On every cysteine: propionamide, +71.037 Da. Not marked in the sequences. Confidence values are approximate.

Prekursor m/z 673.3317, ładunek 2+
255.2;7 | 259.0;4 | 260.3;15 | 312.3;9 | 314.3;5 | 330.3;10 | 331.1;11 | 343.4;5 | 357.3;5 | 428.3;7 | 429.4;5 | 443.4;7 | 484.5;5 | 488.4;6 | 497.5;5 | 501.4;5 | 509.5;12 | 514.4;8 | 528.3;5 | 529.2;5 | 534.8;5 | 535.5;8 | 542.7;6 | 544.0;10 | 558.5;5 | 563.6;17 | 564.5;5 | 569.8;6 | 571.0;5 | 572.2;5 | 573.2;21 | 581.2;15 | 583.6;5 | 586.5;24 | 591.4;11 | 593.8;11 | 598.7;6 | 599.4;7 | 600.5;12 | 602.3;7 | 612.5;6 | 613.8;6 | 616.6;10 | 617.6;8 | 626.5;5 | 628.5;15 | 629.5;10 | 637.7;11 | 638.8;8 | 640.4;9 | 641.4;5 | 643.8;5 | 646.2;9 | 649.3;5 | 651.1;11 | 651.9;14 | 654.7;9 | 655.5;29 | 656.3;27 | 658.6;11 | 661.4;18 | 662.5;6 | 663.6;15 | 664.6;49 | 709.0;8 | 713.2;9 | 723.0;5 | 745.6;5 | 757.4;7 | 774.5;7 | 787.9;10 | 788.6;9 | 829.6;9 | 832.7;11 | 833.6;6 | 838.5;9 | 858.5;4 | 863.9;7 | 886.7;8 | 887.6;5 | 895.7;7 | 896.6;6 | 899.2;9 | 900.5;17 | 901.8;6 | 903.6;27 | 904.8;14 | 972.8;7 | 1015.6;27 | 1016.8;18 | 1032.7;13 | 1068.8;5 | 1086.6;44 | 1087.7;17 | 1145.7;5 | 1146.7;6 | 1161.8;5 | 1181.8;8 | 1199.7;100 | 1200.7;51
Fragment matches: 260.3 y2 | 788.6 y7 | 903.6 y8 | 1145.7 y10 | 330.3 b3 | 443.4 b4 | 558.5 b5 | 829.6 b7 | 900.5 b8 | 1015.6 b9 | 1086.6 b10 | 1199.7 b11 | 600.5 b11(2+) | 314.3 y3-17 | 428.3 y4-18 | 312.3 b3-18 | 1181.8 b11-18 | 655.5 y6-18 or b6-18 | 664.6 precursor-18(2+) | 904.8 y8 13C | 1087.7 b10 13C | 1200.7 b11 13C
ID: LSELDDRADALQ (almost certain, 99%)
Mods: none | Formula: C55H92N16O23 | Calculated mass: 1344.6521 Da | Error: -2.4 ppm | Matched intensity: 42% | Bond coverage: 9 of 11 | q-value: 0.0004 | Stretches of unproven order: L1-S2, D6-R7

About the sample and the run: Sample origin: Homo sapiens. Enzymatic digestion was performed using trypsin. MS/MS on LTQ Orbitrap Velos, fragmentation by CID. Fragments were measured at unit resolution, so match them within 0.5 m/z.